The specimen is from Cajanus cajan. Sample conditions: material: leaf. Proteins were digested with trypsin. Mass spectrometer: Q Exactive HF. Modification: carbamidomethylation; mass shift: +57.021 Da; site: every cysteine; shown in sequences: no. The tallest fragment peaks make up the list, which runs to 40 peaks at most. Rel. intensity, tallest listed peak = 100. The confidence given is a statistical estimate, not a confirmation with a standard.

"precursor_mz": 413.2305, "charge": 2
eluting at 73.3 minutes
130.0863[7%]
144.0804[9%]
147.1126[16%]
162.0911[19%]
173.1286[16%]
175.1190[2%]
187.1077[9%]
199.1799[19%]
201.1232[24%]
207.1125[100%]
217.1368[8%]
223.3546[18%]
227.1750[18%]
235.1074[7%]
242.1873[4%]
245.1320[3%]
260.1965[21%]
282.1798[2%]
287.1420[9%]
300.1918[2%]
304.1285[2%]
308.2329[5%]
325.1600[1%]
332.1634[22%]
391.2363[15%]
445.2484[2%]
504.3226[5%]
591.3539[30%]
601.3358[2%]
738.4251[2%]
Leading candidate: SFSLMLK [0.99]
Modified residues: none | Molecular formula: C38H64N8O10S | Calculated monoisotopic mass: 824.4466 Da | Explained intensity: 71% | Precursor neutral mass: 824.446 Da | Order taken from the database: none
Peak labels:
| m/z | ion |
|---|---|
| 130.0863 | y1-NH3 |
| 147.1126 | y1 |
| 173.1286 | internal SL-CO |
| 201.1232 | internal SL |
| 207.1125 | a2 |
| 217.1368 | internal LM-CO |
| 235.1074 | b2 |
| 242.1873 | y2-H2O |
| 245.1320 | internal LM |
| 260.1965 | y2 |
| 304.1285 | b3-H2O |
| 332.1634 | internal SLM |
| 391.2363 | y3 |
| 445.2484 | internal SLML |
| 504.3226 | y4 |
| 591.3539 | y5 |
| 738.4251 | y6 |